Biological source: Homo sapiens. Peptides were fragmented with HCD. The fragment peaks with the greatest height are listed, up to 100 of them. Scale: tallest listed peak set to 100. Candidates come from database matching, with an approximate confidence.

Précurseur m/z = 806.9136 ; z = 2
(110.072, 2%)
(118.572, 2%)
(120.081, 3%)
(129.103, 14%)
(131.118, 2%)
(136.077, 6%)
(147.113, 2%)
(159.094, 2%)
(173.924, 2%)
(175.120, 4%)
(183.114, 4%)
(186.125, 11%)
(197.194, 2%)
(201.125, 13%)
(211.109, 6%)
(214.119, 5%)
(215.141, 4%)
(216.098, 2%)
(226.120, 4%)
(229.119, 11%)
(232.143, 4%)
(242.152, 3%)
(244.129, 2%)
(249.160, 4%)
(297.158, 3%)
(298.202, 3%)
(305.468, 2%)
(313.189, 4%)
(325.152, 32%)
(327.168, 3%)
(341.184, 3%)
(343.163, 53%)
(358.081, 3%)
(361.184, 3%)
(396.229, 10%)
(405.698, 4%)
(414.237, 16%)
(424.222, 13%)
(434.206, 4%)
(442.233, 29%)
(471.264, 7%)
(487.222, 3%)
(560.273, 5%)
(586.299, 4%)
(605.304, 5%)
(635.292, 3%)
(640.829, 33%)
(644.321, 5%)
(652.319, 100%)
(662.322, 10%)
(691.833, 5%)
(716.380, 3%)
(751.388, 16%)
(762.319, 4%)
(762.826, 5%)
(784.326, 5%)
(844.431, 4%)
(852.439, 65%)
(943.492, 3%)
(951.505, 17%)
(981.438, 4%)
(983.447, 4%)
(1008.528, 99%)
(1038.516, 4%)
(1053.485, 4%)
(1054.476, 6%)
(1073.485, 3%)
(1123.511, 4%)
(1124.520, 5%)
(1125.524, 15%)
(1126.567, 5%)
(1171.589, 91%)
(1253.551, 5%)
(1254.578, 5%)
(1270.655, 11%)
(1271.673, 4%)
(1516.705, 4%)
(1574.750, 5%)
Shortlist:
1. EVNVYGVTVPGHEGR, 0.99
Mods: none
Formula: C70H109N21O23
Monoisotopic mass: 1611.8005 Da
Error: +7.5 ppm
Share of listed intensity explained: 73%
Protein: Long-chain fatty acid transport protein 3 (SLC27A3, Q5K4L6)
Protein positions: 572-586
Order taken from the database: E1-V2, P10-H12
Annotation: y(1)+ at 175.12; y(2)+ at 232.14; y(3)+ at 361.18; y(6)+ at 652.32; y(7)+ at 751.39; y(8)+ at 852.44; y(9)+ at 951.51; y(10)+ at 1008.53; y(11)+ at 1171.59; y(11)++ at 586.30; y(12)+ at 1270.66; b(2)+ at 229.12; b(3)+ at 343.16; b(4)+ at 442.23; b(6)+ at 662.32; y(6)-NH3+ at 635.29; b(2)-H2O+ at 211.11; b(3)-H2O+ at 325.15; b(4)-H2O+ at 424.22; b(8)-H2O+ at 844.43; b(9)-H2O+ at 943.49; a(2)+ at 201.13; a(4)+ at 414.24; internal-VN-CO at 186.13; internal-VN at 214.12; internal-VNV at 313.19; internal-NVYG at 434.21; immonium H at 110.07; immonium Y at 136.08